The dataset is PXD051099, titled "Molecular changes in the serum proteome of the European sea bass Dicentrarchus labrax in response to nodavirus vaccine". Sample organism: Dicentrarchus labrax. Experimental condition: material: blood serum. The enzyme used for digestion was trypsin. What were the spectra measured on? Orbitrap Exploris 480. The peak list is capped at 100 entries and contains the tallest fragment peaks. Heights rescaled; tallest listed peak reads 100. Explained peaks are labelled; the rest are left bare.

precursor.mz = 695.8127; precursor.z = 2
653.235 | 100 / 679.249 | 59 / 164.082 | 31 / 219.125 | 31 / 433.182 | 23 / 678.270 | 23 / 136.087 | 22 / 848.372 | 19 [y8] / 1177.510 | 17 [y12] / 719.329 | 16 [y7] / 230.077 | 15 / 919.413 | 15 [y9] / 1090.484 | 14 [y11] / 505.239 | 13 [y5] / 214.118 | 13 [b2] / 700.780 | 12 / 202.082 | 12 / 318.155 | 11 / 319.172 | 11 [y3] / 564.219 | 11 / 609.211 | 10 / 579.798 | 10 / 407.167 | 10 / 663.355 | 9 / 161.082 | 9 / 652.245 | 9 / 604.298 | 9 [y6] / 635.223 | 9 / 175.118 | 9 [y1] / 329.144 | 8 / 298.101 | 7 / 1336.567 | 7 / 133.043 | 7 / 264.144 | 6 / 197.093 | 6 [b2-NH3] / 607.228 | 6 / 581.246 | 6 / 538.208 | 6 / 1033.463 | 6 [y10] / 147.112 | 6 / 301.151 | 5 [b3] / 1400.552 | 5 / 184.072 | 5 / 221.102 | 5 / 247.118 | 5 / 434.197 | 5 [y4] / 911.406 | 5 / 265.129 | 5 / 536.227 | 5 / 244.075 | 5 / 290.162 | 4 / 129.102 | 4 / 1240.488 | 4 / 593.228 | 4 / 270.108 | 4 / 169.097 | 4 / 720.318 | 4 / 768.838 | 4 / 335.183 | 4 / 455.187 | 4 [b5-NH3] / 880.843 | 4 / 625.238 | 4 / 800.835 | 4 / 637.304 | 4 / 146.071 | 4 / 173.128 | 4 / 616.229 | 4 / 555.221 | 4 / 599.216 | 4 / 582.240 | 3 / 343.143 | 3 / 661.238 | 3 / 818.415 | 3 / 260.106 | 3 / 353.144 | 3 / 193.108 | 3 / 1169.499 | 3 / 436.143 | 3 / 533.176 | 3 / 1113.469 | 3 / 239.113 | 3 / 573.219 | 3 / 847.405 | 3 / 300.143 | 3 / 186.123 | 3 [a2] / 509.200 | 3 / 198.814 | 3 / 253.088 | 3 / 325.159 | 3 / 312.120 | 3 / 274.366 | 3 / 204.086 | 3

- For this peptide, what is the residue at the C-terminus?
  Arginine, i.e. R.

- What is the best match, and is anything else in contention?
  VNSGNAEDVADSGR
Conf.: secure, 99%
Alternative assignments: none in contention

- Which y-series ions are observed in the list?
  y1, y3, y4, y5, y6, y7, y8, y9, y10, y11 and y12.

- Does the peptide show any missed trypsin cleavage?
  Missed sites: 0.